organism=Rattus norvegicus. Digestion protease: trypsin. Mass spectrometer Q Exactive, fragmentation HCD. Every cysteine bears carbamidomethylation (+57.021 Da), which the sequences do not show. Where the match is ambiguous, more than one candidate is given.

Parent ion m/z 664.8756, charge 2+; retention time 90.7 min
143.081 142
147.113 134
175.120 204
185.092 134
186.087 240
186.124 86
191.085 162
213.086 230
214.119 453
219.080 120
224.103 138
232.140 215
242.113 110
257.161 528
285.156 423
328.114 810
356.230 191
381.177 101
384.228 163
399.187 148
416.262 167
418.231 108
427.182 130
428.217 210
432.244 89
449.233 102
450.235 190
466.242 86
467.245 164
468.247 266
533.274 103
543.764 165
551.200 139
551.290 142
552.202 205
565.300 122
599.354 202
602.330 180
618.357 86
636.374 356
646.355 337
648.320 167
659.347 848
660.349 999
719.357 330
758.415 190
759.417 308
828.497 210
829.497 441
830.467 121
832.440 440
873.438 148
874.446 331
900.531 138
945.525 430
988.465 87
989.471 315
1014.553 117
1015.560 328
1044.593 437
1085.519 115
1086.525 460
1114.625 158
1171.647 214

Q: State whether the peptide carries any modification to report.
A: None to report.

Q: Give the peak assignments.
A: y1 at 147.113, b3 at 186.087, a4 at 257.161, b4 at 285.156, a5 at 356.230, b5 at 384.228, y4 at 432.244, y6 at 648.320, y7 at 719.357, y8 at 832.440, y9 at 945.525, y10 at 1044.593

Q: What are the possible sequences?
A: GAGVVIIASEDAVK
Est. probability: 99%

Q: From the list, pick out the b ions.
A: b3, b4 and b5.